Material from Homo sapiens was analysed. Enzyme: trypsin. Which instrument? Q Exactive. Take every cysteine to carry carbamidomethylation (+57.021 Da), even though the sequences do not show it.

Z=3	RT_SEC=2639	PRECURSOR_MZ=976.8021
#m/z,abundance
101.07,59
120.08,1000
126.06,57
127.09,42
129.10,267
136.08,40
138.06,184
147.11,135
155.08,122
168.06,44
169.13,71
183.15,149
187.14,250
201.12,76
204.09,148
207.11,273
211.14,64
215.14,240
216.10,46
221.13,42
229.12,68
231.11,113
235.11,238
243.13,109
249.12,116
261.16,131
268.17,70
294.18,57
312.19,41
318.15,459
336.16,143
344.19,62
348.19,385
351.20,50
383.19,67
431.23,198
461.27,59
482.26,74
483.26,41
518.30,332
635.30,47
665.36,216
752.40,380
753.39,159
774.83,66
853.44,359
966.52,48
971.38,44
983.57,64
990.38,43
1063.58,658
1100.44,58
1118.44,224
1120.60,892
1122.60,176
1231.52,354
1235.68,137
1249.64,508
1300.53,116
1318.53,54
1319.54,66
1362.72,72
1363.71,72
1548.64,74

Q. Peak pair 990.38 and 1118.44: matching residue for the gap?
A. The spacing of 128.06 matches glutamine (Q), whose residue mass is 128.06.

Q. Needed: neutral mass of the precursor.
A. 2927.384 Da [(m/z − 1.00728) × 3].

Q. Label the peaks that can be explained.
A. 101.07 Q immonium, 120.08 F immonium, 127.09 int. GP-CO, 129.10 y1-H2O+, 147.11 y1+, 155.08 int. GP, 183.15 int. PL-CO, 187.14 int. TI-CO, 201.12 int. IS, 207.11 a2+, 211.14 int. PL, 215.14 int. TI, 216.10 int. SQ, 221.13 int. FT-CO, 231.11 int. FT-H2O, 235.11 b2+, 243.13 int. IE, 249.12 int. FT, 261.16 y2+, 268.17 int. GPL, 294.18 int. PLT-H2O, 312.19 int. PLT, 318.15 int. SFT-H2O, 336.16 int. SFT, 348.19 y3+, 461.27 y4+, 518.30 y5+, 665.36 y6+, 752.40 y7+, 774.83 b14-H2O++, 853.44 y8+, 966.52 y9+, 990.38 b9+, 1063.58 y10+, 1100.44 b10-H2O+, 1118.44 b10+, 1120.60 y11+, 1231.52 b11+, 1249.64 y12+, 1300.53 b12-H2O+, 1362.72 y13+, 1363.71 y13+ isotope

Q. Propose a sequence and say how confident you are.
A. FSDEGTHESQISFTIEGPLTSFGLSNK
Confidence in the match: 0.99